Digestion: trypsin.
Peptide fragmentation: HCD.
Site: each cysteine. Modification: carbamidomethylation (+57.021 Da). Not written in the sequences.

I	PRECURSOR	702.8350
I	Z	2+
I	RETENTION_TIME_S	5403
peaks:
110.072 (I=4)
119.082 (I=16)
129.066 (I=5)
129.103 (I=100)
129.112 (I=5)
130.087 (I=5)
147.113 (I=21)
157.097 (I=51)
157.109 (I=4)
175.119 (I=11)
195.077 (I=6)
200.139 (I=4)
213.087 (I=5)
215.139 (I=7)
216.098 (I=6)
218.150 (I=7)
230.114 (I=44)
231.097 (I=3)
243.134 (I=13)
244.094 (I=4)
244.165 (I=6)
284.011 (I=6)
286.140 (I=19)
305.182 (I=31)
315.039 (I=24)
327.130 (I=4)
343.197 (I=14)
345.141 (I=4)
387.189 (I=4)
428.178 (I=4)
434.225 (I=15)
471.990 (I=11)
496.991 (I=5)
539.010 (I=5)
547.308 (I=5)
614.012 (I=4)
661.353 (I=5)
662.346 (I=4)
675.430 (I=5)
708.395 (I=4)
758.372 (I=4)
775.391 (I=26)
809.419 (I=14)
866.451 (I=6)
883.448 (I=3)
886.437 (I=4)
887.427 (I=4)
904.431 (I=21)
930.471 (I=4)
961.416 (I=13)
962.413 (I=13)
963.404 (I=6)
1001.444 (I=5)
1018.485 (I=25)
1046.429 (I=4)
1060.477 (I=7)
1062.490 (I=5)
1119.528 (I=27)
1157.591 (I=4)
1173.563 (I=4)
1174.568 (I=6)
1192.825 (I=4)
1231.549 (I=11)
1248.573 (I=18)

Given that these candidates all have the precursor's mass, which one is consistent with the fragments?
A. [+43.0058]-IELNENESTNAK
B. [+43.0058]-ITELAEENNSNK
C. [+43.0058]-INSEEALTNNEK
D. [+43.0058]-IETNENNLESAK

[+43.0058]-IETNENNLESAK, option D. b and y ions matched: 6 for A, 5 for B, 3 for C and 14 for D.

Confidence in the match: very high
Labelled peaks:
129.103,a1
157.097,b1
305.182,y3
1119.528,y10
775.391,y7
1018.485,y9
147.113,y1
904.431,y8
286.140,b2
1248.573,y11
434.225,y4
243.134,internal LE
1231.549,y11-NH3
218.150,y2
215.139,internal LE-CO
216.098,internal TN
547.308,y5
130.087,y1-NH3
661.353,y6
213.087,internal ET-H2O
387.189,b3
200.139,y2-H2O
758.372,y7-NH3
327.130,internal ETN-H2O
244.094,internal NE
345.141,internal ETN
231.097,internal ET